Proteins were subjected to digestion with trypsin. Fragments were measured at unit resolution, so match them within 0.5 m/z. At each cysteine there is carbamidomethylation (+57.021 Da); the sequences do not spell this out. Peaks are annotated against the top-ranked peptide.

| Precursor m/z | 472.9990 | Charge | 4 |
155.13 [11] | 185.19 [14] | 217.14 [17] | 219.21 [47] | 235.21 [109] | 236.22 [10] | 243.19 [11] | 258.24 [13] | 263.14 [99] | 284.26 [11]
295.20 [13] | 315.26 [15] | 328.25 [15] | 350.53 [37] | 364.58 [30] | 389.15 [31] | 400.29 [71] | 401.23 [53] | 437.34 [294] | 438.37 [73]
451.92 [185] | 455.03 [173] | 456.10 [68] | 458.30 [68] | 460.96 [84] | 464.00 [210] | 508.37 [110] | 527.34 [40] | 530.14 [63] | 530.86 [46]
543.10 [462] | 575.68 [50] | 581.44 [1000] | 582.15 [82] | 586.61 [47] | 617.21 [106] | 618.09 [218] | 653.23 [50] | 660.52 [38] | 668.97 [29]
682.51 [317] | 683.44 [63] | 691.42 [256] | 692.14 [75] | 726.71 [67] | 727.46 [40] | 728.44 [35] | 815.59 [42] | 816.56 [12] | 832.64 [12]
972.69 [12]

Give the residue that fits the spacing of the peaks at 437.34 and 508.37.
The gap is 71.03, which matches alanine (A), residue mass 71.04.

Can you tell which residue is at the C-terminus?
It is lysine (K).

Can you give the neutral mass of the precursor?
1887.967 Da, where the mass equals 4 times (m/z − 1.00728).

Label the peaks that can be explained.
ion	m/z
y4++	219.21
a2	235.21
b2	263.14
y4	437.34
y4 13C	438.37
y9-H2O++	460.96
y5	508.37
b4-NH3	527.34
y15+++	543.10
y11++	581.44
y12++	617.21
b11++	618.09
b12-H2O++	682.51
b12++	691.42
b7	815.59
b7 13C	816.56

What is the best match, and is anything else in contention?
FDDR[+10.0083]LASK[+8.0142]PDAFAPNAK[+8.0142], near certain

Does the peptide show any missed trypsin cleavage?
No, none.

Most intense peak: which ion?
That peak, m/z 581.44, is y11++: the last 11 residues (SKPDAFAPNAK), charge 2+.